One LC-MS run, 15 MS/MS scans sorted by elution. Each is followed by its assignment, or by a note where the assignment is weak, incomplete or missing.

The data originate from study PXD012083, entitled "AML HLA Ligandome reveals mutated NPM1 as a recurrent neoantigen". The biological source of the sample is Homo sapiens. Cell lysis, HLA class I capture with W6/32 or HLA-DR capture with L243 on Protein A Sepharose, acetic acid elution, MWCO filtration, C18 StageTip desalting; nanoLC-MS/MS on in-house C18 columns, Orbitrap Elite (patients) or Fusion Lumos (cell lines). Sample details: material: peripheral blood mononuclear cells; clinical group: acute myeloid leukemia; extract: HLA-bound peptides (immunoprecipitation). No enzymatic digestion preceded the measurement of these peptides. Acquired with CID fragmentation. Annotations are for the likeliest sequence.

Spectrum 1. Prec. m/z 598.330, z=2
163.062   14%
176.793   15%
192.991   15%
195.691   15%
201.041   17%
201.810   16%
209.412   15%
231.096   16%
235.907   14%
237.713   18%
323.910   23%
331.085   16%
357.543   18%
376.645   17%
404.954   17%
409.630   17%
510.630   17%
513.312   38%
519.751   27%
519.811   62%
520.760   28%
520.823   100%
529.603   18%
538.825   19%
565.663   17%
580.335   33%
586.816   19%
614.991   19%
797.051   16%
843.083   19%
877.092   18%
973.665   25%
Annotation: -
Proposed peptide: no peptide assigned

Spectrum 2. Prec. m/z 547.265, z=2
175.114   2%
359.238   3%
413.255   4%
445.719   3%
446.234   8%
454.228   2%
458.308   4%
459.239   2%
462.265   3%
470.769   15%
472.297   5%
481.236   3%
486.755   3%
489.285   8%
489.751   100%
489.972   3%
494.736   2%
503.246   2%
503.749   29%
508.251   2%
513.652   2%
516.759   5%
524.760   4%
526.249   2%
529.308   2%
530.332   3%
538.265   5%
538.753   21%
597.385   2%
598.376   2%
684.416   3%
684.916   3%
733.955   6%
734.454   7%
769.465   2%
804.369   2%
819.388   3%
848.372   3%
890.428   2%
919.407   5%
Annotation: -
Proposed peptide: no reliable match

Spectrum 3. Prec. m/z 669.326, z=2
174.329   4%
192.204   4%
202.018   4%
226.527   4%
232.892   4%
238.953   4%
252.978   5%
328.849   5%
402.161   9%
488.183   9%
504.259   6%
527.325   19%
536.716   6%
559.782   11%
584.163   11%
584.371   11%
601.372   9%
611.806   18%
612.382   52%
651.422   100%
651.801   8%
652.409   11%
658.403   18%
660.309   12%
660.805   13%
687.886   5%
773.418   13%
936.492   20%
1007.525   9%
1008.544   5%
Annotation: b4 = 402.161 | y8++ = 504.259 | y5 = 658.403 | prec-H2O++ = 660.309 | prec-NH3++ = 660.805 | y6 = 773.418 | y7 = 936.492 | y8 = 1007.525
Proposed peptide: NESAYDQKNIR (probable, 90%)

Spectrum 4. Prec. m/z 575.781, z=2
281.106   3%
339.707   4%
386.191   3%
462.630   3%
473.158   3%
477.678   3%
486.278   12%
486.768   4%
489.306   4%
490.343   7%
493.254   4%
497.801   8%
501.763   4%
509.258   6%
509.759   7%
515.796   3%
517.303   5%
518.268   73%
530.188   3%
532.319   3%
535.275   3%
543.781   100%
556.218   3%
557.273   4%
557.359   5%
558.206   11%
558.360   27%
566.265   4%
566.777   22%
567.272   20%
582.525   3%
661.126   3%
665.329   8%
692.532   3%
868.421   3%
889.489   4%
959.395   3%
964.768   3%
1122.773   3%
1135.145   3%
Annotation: -
Proposed peptide: no confident match

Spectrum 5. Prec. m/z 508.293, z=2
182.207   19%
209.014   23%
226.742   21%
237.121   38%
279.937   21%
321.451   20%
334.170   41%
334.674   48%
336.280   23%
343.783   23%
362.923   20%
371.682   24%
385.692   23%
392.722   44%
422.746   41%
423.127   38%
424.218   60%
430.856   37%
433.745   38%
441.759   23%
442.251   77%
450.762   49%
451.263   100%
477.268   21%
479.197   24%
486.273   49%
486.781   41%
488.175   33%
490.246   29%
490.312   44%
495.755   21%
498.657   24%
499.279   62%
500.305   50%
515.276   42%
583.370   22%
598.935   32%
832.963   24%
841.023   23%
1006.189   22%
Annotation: -
Proposed peptide: not identified

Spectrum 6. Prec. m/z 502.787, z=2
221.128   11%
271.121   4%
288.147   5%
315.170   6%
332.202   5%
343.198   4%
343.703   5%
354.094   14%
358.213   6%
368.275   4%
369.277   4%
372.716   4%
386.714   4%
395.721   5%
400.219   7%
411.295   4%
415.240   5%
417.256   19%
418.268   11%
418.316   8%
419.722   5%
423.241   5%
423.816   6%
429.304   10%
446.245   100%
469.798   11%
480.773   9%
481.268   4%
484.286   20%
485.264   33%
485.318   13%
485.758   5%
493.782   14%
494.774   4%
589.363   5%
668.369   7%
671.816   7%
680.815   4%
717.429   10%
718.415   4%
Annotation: -
Proposed peptide: unknown

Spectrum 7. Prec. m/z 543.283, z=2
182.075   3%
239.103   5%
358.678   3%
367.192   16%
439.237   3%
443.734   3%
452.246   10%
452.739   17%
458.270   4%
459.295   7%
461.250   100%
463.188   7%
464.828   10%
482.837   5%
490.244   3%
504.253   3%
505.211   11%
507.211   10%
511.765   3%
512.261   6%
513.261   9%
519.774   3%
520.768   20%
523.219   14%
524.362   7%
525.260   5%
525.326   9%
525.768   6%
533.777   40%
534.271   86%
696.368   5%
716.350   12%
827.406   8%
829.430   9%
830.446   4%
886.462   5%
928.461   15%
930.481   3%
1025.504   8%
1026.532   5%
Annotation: -
Proposed peptide: not identified

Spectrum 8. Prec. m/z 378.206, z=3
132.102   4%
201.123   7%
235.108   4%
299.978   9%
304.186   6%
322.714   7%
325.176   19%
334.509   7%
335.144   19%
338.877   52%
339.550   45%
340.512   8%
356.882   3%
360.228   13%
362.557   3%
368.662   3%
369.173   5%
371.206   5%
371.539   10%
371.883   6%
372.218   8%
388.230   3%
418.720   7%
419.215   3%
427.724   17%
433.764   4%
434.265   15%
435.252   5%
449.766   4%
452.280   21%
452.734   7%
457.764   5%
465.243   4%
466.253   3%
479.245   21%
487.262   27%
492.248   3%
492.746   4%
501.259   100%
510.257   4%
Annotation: -
Proposed peptide: no confident match

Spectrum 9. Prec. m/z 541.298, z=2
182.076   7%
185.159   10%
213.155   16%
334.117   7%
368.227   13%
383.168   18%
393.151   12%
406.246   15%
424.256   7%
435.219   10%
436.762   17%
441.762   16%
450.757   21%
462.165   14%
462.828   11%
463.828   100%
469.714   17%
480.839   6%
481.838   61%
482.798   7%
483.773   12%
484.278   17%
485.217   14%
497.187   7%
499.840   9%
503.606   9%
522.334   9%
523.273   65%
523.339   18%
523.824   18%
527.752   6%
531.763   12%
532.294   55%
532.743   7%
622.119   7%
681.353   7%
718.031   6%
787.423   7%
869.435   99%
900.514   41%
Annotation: b2 = 213.155 | y7++ = 435.219 | b8-H2O++ = 441.762 | b8++ = 450.757 | b5-H2O = 484.278 | prec-H2O++ = 532.294 | y5 = 681.353 | b7 = 787.423 | y7 = 869.435 | b8 = 900.514
Proposed peptide: IVSTTRELY (favoured, 80%)

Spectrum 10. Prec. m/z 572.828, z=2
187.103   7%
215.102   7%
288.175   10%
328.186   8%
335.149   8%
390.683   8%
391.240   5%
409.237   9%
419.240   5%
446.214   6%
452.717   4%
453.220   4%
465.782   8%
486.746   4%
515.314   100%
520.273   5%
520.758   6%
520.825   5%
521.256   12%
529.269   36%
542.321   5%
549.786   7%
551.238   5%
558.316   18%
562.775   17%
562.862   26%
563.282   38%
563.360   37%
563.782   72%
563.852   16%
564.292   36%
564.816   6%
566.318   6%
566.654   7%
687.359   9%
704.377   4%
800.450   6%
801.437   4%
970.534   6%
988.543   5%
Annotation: b2 = 215.102 | y4++ = 288.175 | b3 = 328.186 | y6++ = 409.237 | y7++ = 465.782 | y8++ = 515.314 | y4-NH3 = 558.316 | y5-NH3 = 687.359 | y5 = 704.377 | b8 = 970.534
Proposed peptide: DVLLEPFRR (secure, 99%)

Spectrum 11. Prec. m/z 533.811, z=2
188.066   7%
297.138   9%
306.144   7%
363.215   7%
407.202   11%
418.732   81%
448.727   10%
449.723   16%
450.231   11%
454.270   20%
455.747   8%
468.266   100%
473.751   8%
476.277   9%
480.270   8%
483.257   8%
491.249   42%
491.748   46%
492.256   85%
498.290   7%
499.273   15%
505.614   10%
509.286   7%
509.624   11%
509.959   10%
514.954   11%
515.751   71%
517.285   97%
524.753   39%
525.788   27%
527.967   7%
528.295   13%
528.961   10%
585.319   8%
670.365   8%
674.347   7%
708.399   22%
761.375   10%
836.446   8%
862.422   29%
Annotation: -
Proposed peptide: no reliable match

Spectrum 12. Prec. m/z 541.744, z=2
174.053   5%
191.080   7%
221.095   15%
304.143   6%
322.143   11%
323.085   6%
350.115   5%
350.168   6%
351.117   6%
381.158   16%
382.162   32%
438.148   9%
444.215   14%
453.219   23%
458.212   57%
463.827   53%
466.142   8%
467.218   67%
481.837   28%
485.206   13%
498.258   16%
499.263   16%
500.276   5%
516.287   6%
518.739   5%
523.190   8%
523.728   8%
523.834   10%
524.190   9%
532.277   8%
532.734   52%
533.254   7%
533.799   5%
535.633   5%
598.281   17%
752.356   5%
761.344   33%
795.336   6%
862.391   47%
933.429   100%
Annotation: -
Proposed peptide: unknown

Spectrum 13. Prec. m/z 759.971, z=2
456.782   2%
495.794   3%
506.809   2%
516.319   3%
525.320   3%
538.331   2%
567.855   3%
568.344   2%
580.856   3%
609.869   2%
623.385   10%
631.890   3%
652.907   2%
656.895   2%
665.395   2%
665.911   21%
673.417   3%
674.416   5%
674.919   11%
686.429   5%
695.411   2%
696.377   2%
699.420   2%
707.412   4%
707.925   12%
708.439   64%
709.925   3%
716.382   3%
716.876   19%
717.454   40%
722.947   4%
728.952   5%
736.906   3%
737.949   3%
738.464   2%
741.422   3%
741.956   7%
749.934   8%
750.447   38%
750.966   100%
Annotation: -
Proposed peptide: unassigned

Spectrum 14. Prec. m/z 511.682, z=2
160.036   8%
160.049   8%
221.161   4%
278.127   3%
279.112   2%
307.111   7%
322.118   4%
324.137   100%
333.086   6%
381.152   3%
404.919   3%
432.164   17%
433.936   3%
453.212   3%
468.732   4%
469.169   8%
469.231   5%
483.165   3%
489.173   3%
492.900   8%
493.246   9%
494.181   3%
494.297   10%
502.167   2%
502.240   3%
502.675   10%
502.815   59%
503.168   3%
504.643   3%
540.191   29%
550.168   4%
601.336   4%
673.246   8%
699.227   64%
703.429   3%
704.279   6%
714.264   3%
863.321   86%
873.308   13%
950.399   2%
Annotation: -
Proposed peptide: not identified

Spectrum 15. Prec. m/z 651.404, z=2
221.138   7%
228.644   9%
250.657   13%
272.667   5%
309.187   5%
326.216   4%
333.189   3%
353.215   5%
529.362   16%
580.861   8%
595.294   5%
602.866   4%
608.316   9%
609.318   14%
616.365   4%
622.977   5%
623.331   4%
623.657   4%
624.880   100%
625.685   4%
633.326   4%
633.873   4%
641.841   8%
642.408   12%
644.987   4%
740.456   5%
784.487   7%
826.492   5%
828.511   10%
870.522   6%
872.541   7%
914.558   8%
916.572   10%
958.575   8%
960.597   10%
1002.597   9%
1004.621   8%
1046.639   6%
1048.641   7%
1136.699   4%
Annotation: -
Proposed peptide: unidentified